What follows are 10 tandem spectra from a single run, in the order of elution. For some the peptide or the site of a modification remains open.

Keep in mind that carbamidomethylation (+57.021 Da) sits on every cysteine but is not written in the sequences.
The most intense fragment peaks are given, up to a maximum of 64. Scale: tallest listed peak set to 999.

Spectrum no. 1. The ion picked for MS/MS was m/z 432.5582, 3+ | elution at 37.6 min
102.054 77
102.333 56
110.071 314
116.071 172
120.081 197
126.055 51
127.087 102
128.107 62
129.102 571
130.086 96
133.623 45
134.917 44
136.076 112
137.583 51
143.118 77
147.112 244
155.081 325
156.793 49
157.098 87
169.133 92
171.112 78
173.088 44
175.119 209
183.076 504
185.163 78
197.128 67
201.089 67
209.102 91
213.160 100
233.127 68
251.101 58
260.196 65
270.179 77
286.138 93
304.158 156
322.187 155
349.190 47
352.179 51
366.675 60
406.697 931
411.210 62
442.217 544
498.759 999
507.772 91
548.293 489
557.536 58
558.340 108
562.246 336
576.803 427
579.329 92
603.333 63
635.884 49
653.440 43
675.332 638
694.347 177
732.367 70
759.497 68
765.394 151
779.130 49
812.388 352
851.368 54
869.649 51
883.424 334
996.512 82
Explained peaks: y_8 2+ = 498.759 | y_6 2+ = 406.697 | y_5 = 675.332 | internal-GV-CO = 129.102 | y_7 2+ = 442.217 | b_2-H2O = 183.076 | y_9 2+ = 548.293 | y_10 2+ = 576.803 | y_6 = 812.388 | y_4 = 562.246 | y_7 = 883.424 | Imm-H = 110.071 | y_1 = 175.119 | a_1 = 116.071 | y_2 = 304.158 | internal-LAH = 322.187 | internal-VL = 213.160 | internal-AH = 209.102 | internal-GV = 157.098 | y_8 = 996.512 | internal-VL-CO = 185.163 | Imm-E = 102.054 | internal-GVL = 270.179 | b_2 = 201.089
Best match: [Acetyl]-TGVLAHLEEER (0.99)
Cleavages seen: 9 of 10

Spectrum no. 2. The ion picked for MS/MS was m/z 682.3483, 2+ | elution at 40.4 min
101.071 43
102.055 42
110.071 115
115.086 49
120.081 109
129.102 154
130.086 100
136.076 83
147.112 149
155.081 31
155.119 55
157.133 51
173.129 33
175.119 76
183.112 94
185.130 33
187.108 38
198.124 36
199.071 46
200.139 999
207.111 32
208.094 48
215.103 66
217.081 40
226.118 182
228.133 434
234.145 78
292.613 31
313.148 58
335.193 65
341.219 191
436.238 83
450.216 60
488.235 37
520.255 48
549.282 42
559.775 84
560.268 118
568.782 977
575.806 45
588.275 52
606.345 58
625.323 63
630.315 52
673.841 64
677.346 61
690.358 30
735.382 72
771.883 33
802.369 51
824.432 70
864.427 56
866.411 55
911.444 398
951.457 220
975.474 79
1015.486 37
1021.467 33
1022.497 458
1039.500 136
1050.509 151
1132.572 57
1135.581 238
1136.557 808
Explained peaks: a_2 = 200.139 | y_10 = 1022.497 | b_2 = 228.133 | y_11 = 1135.581 | y_9 = 951.457 | b_3 = 341.219 | y_1-H2O = 129.102 | y_1 = 147.112 | y_1-NH3 = 130.086 | y_11-NH3 2+ = 559.775 | y_4 = 436.238 | y_2 = 234.145 | y_7 = 735.382 | y_3 = 335.193 | y_6 = 606.345 | y_8 = 864.427 | Imm-E = 102.055
Best match: NLLASEEGITTSK picked at isotope +1 (0.90)
Cleavages seen: 10 of 12

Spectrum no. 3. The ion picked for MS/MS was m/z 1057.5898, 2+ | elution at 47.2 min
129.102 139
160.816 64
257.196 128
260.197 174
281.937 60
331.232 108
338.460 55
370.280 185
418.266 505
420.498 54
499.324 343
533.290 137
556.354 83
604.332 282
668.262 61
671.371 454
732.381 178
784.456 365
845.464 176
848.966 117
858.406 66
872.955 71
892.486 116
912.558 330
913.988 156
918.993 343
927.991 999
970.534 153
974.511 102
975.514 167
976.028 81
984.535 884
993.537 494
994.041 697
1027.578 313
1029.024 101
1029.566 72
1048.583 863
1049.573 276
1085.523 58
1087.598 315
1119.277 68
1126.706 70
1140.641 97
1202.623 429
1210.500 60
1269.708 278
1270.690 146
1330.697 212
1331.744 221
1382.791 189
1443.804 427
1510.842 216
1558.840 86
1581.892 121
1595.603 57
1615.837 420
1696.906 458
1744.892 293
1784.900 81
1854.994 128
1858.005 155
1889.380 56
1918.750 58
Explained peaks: b_17 2+ = 927.991 | b_18 2+ = 984.535 | precursor-H2O 2+ = 1048.583 | y_18 2+ isotope = 994.041 | y_4 = 418.266 | y_18 2+ = 993.537 | b_15 = 1696.906 | b_6 = 671.371 | y_11 = 1202.623 | y_13 = 1443.804 | y_15 = 1615.837 | b_7 = 784.456 | b_17-H2O 2+ = 918.993 | b_4 = 499.324 | b_8 = 912.558 | y_10 = 1087.598 | b_9 = 1027.578 | y_16 = 1744.892 | y_6 = 604.332 | b_11 = 1269.708 | b_13 = 1510.842 | y_12 = 1330.697 | b_12 = 1382.791 | b_3 = 370.280 | y_7 = 732.381 | y_8 = 845.464 | y_2 = 260.197 | b_18-H2O 2+ = 975.514 | y_17 = 1858.005 | y_1-H2O = 129.102 | y_5 = 533.290 | b_17 = 1854.994 | b_2 = 257.196 | b_14 = 1581.892 | b_15 2+ = 848.966 | b_16 2+ = 892.486 | y_3 = 331.232 | y_9 = 974.511 | b_10 = 1140.641 | y_14 = 1558.840 | b_5 = 556.354 | b_18-NH3 2+ = 976.028 | y_16 2+ = 872.955
Best match: KKLEGDLKDLELQADSAIK (0.99)
Cleavages seen: 18 of 18

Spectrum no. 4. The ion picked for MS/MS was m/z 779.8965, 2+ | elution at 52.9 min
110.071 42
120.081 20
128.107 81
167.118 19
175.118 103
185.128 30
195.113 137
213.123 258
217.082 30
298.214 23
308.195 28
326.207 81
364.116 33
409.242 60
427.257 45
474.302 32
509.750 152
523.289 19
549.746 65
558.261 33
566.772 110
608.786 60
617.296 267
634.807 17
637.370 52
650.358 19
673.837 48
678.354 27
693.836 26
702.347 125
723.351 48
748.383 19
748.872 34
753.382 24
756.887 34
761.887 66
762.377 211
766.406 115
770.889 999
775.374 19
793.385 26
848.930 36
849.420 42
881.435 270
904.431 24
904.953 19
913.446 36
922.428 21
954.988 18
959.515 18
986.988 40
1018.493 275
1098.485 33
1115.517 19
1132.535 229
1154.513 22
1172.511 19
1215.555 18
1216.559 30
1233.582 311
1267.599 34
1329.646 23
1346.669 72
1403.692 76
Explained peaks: precursor-H2O 2+ = 770.889 | y_10 = 1233.582 | y_8 = 1018.493 | y_7 = 881.435 | y_10 2+ = 617.296 | b_2 = 213.123 | y_9 = 1132.535 | y_8 2+ = 509.750 | b_2-H2O = 195.113 | y_12 2+ = 702.347 | y_6 = 766.406 | y_9 2+ = 566.772 | y_1 = 175.118 | a_1 = 128.107 | b_3 = 326.207 | y_12 = 1403.692 | y_11 = 1346.669 | y_10-NH3 2+ = 608.786 | b_4-H2O = 409.242 | y_5 = 637.370 | y_11 2+ = 673.837 | b_4 = 427.257 | Imm-H = 110.071 | b_11-H2O = 1267.599 | y_9-NH3 2+ = 558.261 | y_4 = 474.302 | y_10-NH3 = 1216.559 | a_2 = 185.128 | b_3-H2O = 308.195 | b_6 = 678.354 | b_7 = 793.385 | y_12-NH3 2+ = 693.836 | a_3 = 298.214 | y_11-NH3 = 1329.646 | b_10-H2O = 1154.513 | b_8 = 922.428 | b_7-H2O = 775.374 | y_9-NH3 = 1115.517 | b_5-H2O = 523.289 | b_10 = 1172.511 | a_6 = 650.358
Best match: [Acetyl]-IGITNHDEYSLVR (0.99)
Cleavages seen: 11 of 12

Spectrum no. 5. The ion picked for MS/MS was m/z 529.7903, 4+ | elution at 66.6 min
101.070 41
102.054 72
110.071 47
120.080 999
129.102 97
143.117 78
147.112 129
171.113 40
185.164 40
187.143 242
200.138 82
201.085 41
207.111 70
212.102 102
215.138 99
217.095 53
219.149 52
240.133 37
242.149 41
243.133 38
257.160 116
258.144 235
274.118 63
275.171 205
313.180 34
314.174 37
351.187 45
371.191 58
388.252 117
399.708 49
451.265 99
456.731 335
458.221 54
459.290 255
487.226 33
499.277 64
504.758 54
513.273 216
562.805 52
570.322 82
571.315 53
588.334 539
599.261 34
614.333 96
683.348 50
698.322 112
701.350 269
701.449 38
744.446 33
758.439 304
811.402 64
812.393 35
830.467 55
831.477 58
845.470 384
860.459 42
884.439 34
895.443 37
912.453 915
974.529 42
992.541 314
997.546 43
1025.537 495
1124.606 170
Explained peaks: Imm-F = 120.080 | b_8 = 912.453 | y_5 = 588.334 | b_9 = 1025.537 | y_8 = 845.470 | b_8 2+ = 456.731 | y_9 = 992.541 | y_7 = 758.439 | y_4 = 459.290 | a_2 = 187.143 | y_2-NH3 = 258.144 | b_9 2+ = 513.273 | y_2 = 275.171 | b_10 = 1124.606 | y_1 = 147.112 | y_3 = 388.252 | y_2-H2O = 257.160 | internal-PN = 212.102 | b_2 = 215.138 | b_4 = 451.265 | y_1-H2O = 129.102 | b_5 = 614.333 | y_5-H2O = 570.322 | internal-GI-CO = 143.117 | Imm-E = 102.054 | internal-GIEA = 371.191 | b_9-NH3 2+ = 504.758 | b_10 2+ = 562.805 | b_6-H2O = 683.348 | b_7 2+ = 399.708 | Imm-H = 110.071 | b_6 2+ = 351.187 | a_9 = 997.546 | y_9-H2O = 974.529 | Imm-Q = 101.070 | internal-IQ = 242.149 | internal-EA = 201.085 | internal-GI = 171.113 | internal-IE = 243.133 | internal-VHYS = 487.226
Best match: TIVHYSPNLVFSGIEAIQK (0.99)
Cleavages seen: 15 of 18

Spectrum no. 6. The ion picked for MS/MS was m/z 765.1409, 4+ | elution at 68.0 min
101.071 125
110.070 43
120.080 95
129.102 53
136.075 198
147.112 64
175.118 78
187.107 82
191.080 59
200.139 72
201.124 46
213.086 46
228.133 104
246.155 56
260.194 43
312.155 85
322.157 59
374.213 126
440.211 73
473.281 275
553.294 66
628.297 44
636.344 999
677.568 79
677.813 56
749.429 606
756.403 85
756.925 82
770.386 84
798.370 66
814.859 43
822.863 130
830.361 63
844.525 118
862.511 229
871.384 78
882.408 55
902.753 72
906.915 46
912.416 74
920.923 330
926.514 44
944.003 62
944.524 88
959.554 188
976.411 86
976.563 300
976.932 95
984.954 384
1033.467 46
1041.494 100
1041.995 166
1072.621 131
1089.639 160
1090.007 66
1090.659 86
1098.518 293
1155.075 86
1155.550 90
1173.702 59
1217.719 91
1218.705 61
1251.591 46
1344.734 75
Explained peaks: y_5 = 636.344 | y_6 = 749.429 | b_16 2+ = 984.954 | b_15 2+ = 920.923 | y_8 = 976.563 | b_18 2+ = 1098.518 | y_4 = 473.281 | y_7 = 862.511 | Imm-Y = 136.075 | b_17 2+ isotope = 1041.995 | y_9 = 1089.639 | y_9-NH3 = 1072.621 | b_13 2+ = 822.863 | y_3 = 374.213 | Imm-Q = 101.071 | internal-VQ = 228.133 | b_17 2+ = 1041.494 | Imm-F = 120.080 | y_13-NH3 2+ = 756.403 | internal-DPV = 312.155 | b_14 2+ = 871.384 | y_1 = 175.118 | b_15-NH3 2+ = 912.416 | internal-DPVQ = 440.211 | internal-VQ-CO = 200.139 | b_18-NH3 2+ = 1090.007 | b_6 = 830.361 | y_16 2+ = 944.003 | y_2 = 246.155 | internal-DP = 213.086
Best match: [Acetyl]-KFFYSDQNVDSRDPVQLNLLYVQAR (0.99)
Cleavages seen: 14 of 24

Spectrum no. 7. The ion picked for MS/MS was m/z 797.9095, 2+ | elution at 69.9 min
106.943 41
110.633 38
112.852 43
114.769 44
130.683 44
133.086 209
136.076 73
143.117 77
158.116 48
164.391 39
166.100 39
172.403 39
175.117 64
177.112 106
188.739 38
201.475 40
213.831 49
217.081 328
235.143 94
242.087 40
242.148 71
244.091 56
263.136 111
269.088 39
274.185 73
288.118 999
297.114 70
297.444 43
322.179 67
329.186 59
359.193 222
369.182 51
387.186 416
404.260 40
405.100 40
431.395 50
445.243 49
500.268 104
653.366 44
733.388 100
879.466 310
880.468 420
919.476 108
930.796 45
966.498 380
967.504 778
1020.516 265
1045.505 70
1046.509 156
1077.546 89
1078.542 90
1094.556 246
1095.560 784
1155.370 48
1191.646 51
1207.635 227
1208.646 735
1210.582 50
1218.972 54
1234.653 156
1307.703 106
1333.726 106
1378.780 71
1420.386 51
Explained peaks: b_3 = 288.118 | y_9 = 1095.560 | y_10 = 1208.646 | b_4 = 387.186 | y_8 = 966.498 | b_2 = 217.081 | y_7 = 879.466 | a_4 = 359.193 | y_11 = 1307.703 | b_5 = 500.268 | y_9-H2O isotope = 1078.542 | y_9-H2O = 1077.546 | y_2 = 322.179 | y_1 = 175.117 | b_4-H2O = 369.182 | y_5 = 653.366
Best match: SEAVLQ[Deamidated]SPEFAIFR (0.60); SEAVLQSPEFAIFR picked at isotope +1 (0.35)
Likely interfering peptide: YVVTITWGGYAIPR, charge 2, m/z 798.43; its peaks: b_2 = 263.136 | y_8 = 919.476 | y_9 = 1020.516 | y_11 = 1234.653 | y_12 = 1333.726

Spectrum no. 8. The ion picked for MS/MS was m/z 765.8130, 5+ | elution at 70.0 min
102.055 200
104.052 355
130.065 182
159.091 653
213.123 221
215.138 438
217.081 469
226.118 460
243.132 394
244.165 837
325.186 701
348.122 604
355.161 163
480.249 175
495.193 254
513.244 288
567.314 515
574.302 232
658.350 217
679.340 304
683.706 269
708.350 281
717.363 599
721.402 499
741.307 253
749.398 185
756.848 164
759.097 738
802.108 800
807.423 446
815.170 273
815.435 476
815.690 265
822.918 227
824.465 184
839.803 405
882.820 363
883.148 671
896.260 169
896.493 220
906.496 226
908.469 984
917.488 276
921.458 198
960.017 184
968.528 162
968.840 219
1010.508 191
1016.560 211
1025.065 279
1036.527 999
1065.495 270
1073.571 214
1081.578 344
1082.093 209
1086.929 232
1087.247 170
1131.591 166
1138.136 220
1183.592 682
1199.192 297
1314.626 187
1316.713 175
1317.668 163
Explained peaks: y_2 = 244.165 | y_22 3+ = 802.108 | y_21 3+ = 759.097 | internal-PQV = 325.186 | y_24 3+ isotope = 883.148 | Imm-W = 159.091 | b_5 = 567.314 | y_20 3+ = 721.402 | a_2 = 215.138 | y_23 3+ = 839.803 | b_2 = 243.132 | y_24 3+ = 882.820 | internal-PQVPEQ = 679.340 | y_19 2+ = 1025.065 | y_19 3+ = 683.706 | y_10 2+ = 574.302 | y_25 3+ = 906.496 | y_21 2+ = 1138.136 | y_12 2+ = 658.350 | Imm-E = 102.055 | b_8 = 921.458 | internal-EPQ = 355.161 | y_26 3+ = 968.528
Best match: LEPQVPEQWAELELIVQRPGPVPAHSLCGHLVPK picked at isotope +1 (0.90)
Cleavages seen: 13 of 33

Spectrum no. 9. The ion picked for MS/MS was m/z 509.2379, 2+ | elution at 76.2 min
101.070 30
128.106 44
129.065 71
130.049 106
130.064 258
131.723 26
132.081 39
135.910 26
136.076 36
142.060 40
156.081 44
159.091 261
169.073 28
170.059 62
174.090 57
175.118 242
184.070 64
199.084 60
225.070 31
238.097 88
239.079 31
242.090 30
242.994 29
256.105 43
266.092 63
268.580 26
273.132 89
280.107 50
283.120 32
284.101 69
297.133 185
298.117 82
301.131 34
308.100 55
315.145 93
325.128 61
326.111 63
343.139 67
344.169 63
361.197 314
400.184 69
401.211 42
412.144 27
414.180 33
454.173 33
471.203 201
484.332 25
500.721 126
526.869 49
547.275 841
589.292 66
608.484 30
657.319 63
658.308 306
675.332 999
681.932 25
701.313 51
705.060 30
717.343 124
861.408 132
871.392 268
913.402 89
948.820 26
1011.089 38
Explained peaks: y_4 = 675.332 | y_3 = 547.275 | y_2 = 361.197 | y_4-NH3 = 658.308 | Imm-W = 159.091 | y_1 = 175.118 | y_5 = 861.408 | precursor-NH3 2+ = 500.721 | a_2 = 315.145 | a_1 = 129.065 | b_2 = 343.139 | y_2-NH3 = 344.169 | y_4-H2O = 657.319 | b_2-NH3 = 326.111 | b_2-H2O = 325.128 | b_3-NH3 = 454.173 | Imm-Q = 101.070
Best match: [Acetyl]-NWQWWR (0.99)
Cleavages seen: 5 of 5

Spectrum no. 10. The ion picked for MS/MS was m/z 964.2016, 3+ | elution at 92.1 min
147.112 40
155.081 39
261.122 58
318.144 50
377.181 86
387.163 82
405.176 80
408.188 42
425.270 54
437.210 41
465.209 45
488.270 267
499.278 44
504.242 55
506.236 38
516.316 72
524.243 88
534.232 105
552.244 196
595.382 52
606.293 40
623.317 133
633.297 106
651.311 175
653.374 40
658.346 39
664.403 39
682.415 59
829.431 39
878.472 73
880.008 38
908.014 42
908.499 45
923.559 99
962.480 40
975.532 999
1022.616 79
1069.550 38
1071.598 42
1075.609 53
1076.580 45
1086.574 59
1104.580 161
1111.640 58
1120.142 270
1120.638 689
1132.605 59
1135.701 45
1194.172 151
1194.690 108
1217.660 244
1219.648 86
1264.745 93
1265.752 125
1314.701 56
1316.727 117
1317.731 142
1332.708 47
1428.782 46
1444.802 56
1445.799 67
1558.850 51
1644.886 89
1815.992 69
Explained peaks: y_9 = 975.532 | y_21 2+ isotope = 1120.638 | y_21 2+ = 1120.142 | y_9 2+ = 488.270 | y_11 = 1217.660 | b_6 = 651.311 | y_10 = 1104.580 | y_12 isotope = 1317.731 | a_6 = 623.317 | y_12 = 1316.727 | b_6-H2O = 633.297 | y_15 = 1644.886 | internal-SGPY = 405.176 | y_8 = 878.472 | y_5 = 516.316 | b_14 = 1445.799 | y_10-H2O = 1086.574 | b_11 = 1132.605 | internal-PY = 261.122 | y_21-NH3 2+ = 1111.640 | y_13 = 1444.802 | b_13-H2O = 1314.701 | b_5 = 504.242 | internal-PTLLGL = 595.382 | internal-GPY = 318.144 | b_13 = 1332.708 | internal-GPYF = 465.209 | y_5-NH3 = 499.278 | y_17 2+ = 908.014 | internal-PYF = 408.188 | y_20 2+ = 1071.598 | y_6 = 653.374 | internal-PYFPT = 606.293 | y_1 = 147.112 | b_9 = 962.480 | internal-GP = 155.081
Best match: VSGPYFPTLLGLSLQVLEPPQHGALQK picked at isotope +1 (0.60); VSGPYFPTLLGLSLQ[Deamidated]VLEPPQHGALQK (0.30)

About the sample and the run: The analysed material came from Homo sapiens. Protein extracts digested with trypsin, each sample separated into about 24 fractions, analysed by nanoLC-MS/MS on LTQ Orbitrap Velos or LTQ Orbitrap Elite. Enzymatic digestion was performed using trypsin. Fragmented by HCD.